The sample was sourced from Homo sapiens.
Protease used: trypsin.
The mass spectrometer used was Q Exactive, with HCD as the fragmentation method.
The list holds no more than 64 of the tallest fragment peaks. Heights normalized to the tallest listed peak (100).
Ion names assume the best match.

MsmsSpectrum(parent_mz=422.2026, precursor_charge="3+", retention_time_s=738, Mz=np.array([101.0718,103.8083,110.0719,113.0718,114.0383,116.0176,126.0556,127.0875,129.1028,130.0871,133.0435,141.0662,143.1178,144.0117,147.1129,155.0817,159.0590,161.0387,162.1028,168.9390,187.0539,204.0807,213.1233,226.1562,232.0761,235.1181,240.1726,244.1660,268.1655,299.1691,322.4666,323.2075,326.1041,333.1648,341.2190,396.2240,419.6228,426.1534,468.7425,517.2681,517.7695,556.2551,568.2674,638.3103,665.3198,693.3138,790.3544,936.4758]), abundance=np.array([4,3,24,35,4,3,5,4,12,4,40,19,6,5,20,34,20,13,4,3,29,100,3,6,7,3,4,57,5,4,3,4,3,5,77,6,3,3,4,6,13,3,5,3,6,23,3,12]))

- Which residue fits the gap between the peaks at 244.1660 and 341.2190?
  Observed 97.0530, residue mass 97.0528, matched to proline (P).

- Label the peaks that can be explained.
  y1 +K = 147.1129, y2 +P = 244.1660, y3 +P = 341.2190, y5 +C(+57.02)H = 638.3103, y8 +GLQ = 936.4758, y8++ = 468.7425, y9++ +P = 517.2681, b2 +C(+57.02)A = 232.0761, y1-H2O = 129.1028, y1-NH3 = 130.0871, y2-H2O = 226.1562, y3-H2O = 323.2075, a1 = 133.0435, a2 = 204.0807, int. PG-CO = 127.0875, int. PG = 155.0817, int. HP = 235.1181, int. PGL = 268.1655, int. PGLQ = 396.2240, int. PGLQC(+57.02) = 556.2551, int. PGLQC(+57.02)H = 693.3138, immonium Q = 101.0718, immonium H = 110.0719

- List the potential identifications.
  C(+57.02)APGLQC(+57.02)HPPK
Chance of being right: 99%

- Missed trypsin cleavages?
  Count: 0.

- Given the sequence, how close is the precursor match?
  Theoretical m/z = 422.2024, thus error = +0.6 ppm.

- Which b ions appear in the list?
  b2.